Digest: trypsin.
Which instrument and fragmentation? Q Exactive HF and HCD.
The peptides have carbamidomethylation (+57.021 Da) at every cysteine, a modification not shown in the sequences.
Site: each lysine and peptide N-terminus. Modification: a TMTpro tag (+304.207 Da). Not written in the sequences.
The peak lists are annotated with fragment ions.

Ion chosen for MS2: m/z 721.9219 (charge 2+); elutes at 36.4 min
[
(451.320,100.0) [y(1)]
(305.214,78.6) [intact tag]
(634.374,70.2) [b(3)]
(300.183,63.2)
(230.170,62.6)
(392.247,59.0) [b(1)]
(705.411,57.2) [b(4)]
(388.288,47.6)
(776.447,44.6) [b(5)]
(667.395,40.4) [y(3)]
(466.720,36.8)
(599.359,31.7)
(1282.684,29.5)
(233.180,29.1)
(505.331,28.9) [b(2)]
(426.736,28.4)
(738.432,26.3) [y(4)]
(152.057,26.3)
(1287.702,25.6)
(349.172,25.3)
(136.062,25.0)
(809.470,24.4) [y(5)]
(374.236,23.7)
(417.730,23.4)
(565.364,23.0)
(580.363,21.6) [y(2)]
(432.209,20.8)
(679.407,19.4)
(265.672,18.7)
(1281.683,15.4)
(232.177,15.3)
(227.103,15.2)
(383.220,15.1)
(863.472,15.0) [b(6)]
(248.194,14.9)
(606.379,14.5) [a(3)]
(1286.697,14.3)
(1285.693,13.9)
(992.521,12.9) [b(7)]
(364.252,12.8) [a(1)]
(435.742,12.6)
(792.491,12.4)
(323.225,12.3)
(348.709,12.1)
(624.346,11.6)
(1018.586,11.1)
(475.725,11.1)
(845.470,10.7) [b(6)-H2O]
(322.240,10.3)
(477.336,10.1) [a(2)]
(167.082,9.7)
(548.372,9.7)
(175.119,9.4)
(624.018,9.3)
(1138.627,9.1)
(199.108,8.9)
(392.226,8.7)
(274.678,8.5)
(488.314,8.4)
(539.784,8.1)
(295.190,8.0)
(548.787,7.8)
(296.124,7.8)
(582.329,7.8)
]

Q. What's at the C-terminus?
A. K (lysine).

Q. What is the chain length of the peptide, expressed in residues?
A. Residues: 8.

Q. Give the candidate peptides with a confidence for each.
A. {"SLEAASEK": 0.99}

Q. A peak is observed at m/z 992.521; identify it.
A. The peak at m/z 992.521 is the ion b(7), which here means the first 7 residues (SLEAASE), charge 1+.

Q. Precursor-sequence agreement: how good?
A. Theoretical m/z = 721.9210, thus error = +1.3 ppm.

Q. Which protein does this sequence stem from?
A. Tropomyosin alpha-4 chain (Tpm4, Q6IRU2), residues 170 to 177.